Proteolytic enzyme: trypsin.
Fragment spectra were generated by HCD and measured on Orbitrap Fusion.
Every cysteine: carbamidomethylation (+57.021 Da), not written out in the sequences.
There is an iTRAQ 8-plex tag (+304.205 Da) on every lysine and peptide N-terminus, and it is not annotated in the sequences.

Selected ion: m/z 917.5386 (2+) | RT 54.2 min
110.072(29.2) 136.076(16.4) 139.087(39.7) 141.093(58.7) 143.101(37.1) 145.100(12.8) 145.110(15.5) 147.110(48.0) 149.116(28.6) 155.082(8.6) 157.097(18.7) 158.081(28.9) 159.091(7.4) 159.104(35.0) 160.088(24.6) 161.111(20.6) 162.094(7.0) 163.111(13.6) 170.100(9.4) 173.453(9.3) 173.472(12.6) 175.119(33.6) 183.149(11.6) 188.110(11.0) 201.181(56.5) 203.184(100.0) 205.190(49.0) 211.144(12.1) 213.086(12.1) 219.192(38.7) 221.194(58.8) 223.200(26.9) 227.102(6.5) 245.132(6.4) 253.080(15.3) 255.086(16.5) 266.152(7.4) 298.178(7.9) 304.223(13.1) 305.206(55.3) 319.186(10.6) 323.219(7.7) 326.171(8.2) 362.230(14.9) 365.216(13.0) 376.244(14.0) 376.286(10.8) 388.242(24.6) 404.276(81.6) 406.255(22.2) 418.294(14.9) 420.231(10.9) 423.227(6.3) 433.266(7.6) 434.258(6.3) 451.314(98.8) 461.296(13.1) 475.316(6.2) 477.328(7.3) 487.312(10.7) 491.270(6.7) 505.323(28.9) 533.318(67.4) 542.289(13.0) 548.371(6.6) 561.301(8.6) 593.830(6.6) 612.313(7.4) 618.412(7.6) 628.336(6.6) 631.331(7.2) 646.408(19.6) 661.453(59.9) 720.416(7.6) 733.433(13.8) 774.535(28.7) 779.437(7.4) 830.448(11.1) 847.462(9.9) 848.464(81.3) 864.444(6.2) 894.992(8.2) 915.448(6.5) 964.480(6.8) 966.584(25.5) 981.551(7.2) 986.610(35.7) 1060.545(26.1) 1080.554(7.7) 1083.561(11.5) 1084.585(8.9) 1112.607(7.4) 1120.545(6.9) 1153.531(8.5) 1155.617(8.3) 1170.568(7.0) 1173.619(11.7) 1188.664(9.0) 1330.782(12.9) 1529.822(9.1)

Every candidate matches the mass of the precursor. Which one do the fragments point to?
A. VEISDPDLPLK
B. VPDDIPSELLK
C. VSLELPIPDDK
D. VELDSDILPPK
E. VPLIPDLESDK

A, that is, VEISDPDLPLK. Matching b and y ions: 12 for A, 2 for B, 3 for C, 8 for D and 2 for E.

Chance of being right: 99%
Peak annotations: 451.314 -> y1; 661.453 -> y3; 774.535 -> y4; 986.610 -> y6; 1188.664 -> y8; 404.276 -> b1; 533.318 -> b2; 646.408 -> b3; 733.433 -> b4; 848.464 -> b5; 1060.545 -> b7; 1173.619 -> b8; 830.448 -> b5-H2O; 1155.617 -> b8-H2O; 376.286 -> a1; 505.323 -> a2; 618.412 -> a3